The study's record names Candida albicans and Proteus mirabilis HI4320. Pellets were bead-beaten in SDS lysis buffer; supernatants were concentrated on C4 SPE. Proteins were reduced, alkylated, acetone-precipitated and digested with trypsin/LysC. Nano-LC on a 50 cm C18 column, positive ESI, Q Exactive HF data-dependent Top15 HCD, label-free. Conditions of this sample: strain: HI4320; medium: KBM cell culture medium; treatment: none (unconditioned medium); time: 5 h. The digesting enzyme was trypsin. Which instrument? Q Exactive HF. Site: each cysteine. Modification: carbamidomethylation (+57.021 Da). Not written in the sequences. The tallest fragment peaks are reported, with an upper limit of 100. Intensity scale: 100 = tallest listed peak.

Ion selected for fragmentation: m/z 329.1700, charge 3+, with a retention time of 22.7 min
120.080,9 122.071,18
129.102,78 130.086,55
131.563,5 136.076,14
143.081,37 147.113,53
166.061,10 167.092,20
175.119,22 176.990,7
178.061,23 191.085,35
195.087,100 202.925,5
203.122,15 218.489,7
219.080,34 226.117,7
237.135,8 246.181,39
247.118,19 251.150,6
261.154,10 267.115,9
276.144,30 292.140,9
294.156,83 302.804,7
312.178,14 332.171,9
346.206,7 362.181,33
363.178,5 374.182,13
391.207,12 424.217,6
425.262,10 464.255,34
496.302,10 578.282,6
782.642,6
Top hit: GHVPMSMVK 0.99
PTMs: none; Molecular formula: C42H72N12O11S2; Calculated monoisotopic mass: 984.4885 Da; Mass error: -0.3 ppm; Backbone bonds with an ion: 6 of 8; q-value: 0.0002; Taxon: Proteus mirabilis; Precursor neutral mass: 984.488 Da; Residues the ladder does not order: G1-H2, S6-M7
Interpreted peaks:
mz,ion
129.102,y(1)-H2O
130.086,y(1)-NH3
147.113,y(1)
167.092,a(2)
191.085,internal MS-CO
195.087,b(2)
219.080,internal MS
237.135,internal HV
246.181,y(2)
276.144,b(3)-H2O
294.156,b(3)
391.207,b(4)
464.255,y(4)